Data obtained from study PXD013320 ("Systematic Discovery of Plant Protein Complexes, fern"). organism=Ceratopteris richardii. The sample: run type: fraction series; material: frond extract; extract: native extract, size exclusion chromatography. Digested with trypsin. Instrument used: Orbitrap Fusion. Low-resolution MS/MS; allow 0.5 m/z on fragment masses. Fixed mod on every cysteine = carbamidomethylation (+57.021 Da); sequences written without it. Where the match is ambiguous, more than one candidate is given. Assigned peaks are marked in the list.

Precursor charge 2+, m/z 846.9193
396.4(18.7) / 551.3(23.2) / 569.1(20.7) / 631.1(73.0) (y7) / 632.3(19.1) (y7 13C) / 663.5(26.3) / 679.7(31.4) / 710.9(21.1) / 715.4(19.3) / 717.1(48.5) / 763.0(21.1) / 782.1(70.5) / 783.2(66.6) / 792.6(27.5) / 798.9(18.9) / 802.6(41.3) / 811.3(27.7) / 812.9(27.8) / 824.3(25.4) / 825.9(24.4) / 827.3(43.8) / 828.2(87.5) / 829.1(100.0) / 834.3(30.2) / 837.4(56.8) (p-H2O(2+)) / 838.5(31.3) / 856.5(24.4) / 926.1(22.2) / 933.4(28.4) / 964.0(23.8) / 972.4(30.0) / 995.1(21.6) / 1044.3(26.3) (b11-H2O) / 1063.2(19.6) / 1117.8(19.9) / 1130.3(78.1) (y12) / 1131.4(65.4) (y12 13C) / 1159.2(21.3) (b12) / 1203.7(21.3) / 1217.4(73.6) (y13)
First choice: TDTSASPTSTLPAAASSK
Confidence: 60%
Neutral mass: 1691.824 Da